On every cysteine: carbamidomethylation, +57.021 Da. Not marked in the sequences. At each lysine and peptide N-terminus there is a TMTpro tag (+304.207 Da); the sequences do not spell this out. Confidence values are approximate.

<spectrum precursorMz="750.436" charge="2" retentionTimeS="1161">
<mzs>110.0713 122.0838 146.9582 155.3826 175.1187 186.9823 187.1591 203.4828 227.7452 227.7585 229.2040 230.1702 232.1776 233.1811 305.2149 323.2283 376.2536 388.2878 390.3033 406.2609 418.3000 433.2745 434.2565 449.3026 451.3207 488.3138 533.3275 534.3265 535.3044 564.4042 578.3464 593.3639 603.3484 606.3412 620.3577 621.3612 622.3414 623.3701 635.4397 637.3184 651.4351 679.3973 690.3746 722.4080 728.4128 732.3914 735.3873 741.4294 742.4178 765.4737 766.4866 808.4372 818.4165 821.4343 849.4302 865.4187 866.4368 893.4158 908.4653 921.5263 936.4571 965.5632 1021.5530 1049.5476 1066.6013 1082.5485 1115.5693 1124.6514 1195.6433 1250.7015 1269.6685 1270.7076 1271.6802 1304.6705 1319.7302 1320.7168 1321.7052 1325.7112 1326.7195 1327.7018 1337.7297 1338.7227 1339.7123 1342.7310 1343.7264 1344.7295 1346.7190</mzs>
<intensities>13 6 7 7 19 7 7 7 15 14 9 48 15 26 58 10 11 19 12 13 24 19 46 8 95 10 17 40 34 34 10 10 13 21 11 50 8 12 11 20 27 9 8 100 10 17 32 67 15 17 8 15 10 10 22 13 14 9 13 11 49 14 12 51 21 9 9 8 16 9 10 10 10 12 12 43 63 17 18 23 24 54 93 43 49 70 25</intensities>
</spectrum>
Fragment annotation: {"305.2149": "tag ion", "406.2609": "a1", "434.2565": "b1", "451.3207": "y1", "535.3044": "b2", "564.4042": "y2", "578.3464": "a3", "606.3412": "b3", "651.4351": "y3", "735.3873": "b4", "741.4294": "prec-H2O^2", "765.4737": "y4", "821.4343": "a5", "849.4302": "b5", "908.4653": "a6", "936.4571": "b6", "965.5632": "y6", "1021.5530": "a7", "1049.5476": "b7", "1066.6013": "y7"}
Proposed peptide: ETAENSLK
How sure: highly likely, 90%
Theoretical neutral mass: 1498.8488 Da
Share of listed intensity explained: 32%
From protein: Heat shock protein 105 kDa (HSPH1, Q92598)
Location: 127-134
Observed mass: 1498.857 Da
Order not fixed by the main ion series: none

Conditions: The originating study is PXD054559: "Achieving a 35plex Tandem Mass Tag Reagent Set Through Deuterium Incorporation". Sampled organism(s): Homo sapiens. The sample: material: cells. Digest: trypsin. Dissociation method: HCD.